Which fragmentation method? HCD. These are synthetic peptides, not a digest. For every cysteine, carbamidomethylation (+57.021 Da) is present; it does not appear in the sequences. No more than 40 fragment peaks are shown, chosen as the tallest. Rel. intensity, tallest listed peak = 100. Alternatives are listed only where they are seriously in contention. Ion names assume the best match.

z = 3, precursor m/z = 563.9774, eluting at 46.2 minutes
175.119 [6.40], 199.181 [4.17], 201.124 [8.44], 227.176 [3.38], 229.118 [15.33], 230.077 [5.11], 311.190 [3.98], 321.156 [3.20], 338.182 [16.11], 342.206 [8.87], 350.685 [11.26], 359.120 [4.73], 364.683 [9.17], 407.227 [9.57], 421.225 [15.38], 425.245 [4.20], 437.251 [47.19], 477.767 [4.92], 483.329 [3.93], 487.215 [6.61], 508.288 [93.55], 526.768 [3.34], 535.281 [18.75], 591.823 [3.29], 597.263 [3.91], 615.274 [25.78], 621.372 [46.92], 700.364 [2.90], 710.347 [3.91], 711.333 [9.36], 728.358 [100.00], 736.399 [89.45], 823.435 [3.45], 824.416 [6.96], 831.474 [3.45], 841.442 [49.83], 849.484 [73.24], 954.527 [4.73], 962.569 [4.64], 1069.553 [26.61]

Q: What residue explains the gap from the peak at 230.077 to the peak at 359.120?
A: Between the peaks lies a gap of 129.043, matching glutamate (E), for which the residue mass is 129.043.

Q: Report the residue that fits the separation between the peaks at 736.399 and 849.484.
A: The spacing of 113.085 matches leucine or isoleucine (L/I), whose residue mass is 113.084.

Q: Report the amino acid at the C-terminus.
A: Residue: arginine (R).

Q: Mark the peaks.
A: y1 175.12 | internal II-CO 199.18 | internal LD-CO 201.12 | internal II 227.18 | internal LD 229.12 | b2 230.08 | y5++ 311.19 | y2-NH3 321.16 | y2 338.18 | internal ILD 342.21 | b3 359.12 | b6++ 364.68 | b7++ 421.23 | y7++ 425.25 | y3 437.25 | b8++ 477.77 | internal KQII 483.33 | b4 487.22 | y4 508.29 | b9-NH3++ 526.77 | b9++ 535.28 | b10++ 591.82 | b5-H2O 597.26 | b5 615.27 | y5 621.37 | a6 700.36 | b6-H2O 710.35 | b6-NH3 711.33 | b6 728.36 | y6 736.40 | b7-H2O 823.44 | b7-NH3 824.42 | y7-H2O 831.47 | b7 841.44 | y7 849.48 | b8 954.53 | y8 962.57 | b9 1069.55

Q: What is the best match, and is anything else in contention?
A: DNEKQIILDLAVYR (0.99)

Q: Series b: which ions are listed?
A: b2, b3, b4, b5, b6, b7, b8, b9 and b10.

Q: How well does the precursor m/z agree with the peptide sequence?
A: The m/z calculates to 563.9772, so the error is +0.4 ppm.

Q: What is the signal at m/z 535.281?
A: That's b9++ at m/z 535.281, in other words the first 9 residues (DNEKQIILD), charge 2+.

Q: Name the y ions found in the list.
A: y1, y2, y3, y4, y5, y6, y7 and y8.